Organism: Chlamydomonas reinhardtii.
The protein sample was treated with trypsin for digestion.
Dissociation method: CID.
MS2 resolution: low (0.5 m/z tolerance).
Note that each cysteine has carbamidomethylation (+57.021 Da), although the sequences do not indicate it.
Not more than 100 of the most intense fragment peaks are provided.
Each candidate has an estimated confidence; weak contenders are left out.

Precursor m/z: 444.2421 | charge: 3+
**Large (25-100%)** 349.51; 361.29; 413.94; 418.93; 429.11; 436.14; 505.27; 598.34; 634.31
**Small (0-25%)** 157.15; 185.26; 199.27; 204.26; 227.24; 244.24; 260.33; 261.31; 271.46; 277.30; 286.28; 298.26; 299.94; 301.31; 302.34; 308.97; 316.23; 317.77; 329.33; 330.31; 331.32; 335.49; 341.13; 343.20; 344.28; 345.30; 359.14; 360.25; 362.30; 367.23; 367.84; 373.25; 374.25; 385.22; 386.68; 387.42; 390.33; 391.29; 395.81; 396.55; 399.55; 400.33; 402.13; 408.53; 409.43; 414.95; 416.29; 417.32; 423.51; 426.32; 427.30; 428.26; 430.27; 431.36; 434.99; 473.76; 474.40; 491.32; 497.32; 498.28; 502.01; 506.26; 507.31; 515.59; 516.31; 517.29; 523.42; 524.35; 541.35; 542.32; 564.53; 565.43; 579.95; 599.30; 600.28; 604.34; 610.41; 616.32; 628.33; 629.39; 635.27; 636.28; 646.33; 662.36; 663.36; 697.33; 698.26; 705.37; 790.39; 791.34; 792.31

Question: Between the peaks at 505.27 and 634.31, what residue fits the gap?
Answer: The spacing comes out at 129.04. That corresponds to glutamate (E), residue mass 129.04.

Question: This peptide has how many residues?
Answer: 13 residues.

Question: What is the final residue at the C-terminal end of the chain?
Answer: Lysine (K)

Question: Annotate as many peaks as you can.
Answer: 505.27 -> y5, 634.31 -> y6, 790.39 -> y8, 395.81 -> y8++, 541.35 -> b5, 598.34 -> b6, 697.33 -> b7, 349.51 -> b7++, 413.94 -> b8++, 301.31 -> y3 or a3, 506.26 -> y5 isotope, 542.32 -> b5 isotope, 599.30 -> b6 isotope, 635.27 -> y6 isotope, 698.26 -> b7 isotope, 791.34 -> y8 isotope

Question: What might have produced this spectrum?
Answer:
1. RGDIVGVEGFPGK (confidence 0.99)

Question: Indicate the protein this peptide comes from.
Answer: Lysine--tRNA ligase (CHLRE_03g160500v5, A8J7C8), residues 186 to 198.

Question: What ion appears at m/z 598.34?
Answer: Ion: b6. m/z: 598.34. Corresponds to the first 6 residues (RGDIVG), charge 1+.